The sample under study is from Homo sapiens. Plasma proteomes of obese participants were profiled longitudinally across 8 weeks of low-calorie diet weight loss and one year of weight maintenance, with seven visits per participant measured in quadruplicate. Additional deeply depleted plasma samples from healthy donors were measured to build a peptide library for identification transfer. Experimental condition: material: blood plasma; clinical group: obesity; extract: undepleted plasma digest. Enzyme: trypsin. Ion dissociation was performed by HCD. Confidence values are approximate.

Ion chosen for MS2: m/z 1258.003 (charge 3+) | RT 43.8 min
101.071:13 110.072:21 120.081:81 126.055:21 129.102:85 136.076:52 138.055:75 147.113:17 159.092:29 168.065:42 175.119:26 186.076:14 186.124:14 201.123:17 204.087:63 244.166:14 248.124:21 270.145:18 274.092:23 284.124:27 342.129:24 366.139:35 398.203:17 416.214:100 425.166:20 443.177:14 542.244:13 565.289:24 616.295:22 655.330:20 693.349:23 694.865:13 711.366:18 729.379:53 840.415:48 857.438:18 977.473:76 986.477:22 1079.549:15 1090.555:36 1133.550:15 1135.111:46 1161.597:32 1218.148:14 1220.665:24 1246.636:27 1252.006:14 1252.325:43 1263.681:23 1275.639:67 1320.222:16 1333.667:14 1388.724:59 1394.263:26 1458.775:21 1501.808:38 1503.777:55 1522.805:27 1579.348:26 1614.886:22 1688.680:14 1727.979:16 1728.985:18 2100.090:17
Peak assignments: y1+ 175.119, y4+ 565.289, y5+ 693.349, y6+ 840.415, y7+ 977.473, y8+ 1090.555, y9+ 1161.597, y10+ 1275.639, y11+ 1388.724, y11++ 694.865, y12+ 1501.808, y13+ 1614.886, y14+ 1727.979, y19++ 1135.111, y22++ 1263.681, y23++ 1320.222, b6+ 616.295, b7+ 729.379, b8+ 857.438, b9+ 986.477, b10+ 1133.550, b11+ 1246.636, b12+ 1333.667, b14+ 1503.777, b20++ 1079.549, b3-H2O+ 284.124, b7-H2O+ 711.366, precursor-NH3+++ 1252.325, int(GK) 186.124, int(LS) 201.123, int(PED) 342.129, int(TEGK) 416.214, int(PEDT) 443.177, int(PEDTV) 542.244, int(PEDTVL) 655.330, Imm-Q 101.071, Imm-H 110.072, Imm-F 120.081, Imm-W 159.092, y14+ M+1 1728.985
Peptide candidates:
1. EATEGKIQEFLSGLPEDTVLLLLNAIHFQGFWR: 0.99
Modified residues: none; Chemical formula: C175H267N43O50; Theoretical neutral mass: 3770.9672 Da; Explained intensity: 64%; Source protein: Alpha-2-antiplasmin (SERPINF2, P08697); Protein positions: 210-242; Protein's organism: Homo sapiens; Observed mass: 3770.987 Da; Order not fixed by the main ion series: E1-K6, G13-L14, P15-V19, G30-W32